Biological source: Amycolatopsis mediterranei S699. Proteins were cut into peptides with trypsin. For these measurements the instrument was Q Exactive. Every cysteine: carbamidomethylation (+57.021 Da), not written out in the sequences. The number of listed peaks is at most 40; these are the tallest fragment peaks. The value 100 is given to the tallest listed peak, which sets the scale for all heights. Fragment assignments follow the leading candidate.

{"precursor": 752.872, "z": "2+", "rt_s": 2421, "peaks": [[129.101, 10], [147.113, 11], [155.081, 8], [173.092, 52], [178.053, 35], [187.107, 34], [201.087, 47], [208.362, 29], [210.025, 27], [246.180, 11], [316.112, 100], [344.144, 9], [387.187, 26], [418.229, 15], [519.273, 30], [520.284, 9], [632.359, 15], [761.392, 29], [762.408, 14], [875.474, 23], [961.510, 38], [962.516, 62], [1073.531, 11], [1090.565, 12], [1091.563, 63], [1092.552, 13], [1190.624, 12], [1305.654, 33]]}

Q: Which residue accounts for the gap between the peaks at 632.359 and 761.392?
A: Observed 129.033, residue mass 129.043, matched to glutamate (E).

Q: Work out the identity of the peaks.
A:
316.11  b3
173.09  a2
201.09  b2
961.51  y9
519.27  y5
761.39  y7
387.19  LTGD internal
632.36  y6
418.23  y4
1090.57  y10
246.18  y2
1073.53  y10-NH3
147.11  y1
129.10  y1-H2O
344.14  EDV internal

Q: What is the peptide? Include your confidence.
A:
* AEDVESLELTGDVK, 99%

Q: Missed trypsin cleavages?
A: The peptide contains none.

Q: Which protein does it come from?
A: Thioredoxin reductase (RAM_47960, A0A9R0P8I3), residues 49 to 62.

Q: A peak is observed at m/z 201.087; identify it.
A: At m/z 201.087 the ion is b2, which denotes the first 2 residues (AE), charge 1+.

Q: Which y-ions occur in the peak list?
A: y1, y2, y4, y5, y6, y7, y9 and y10.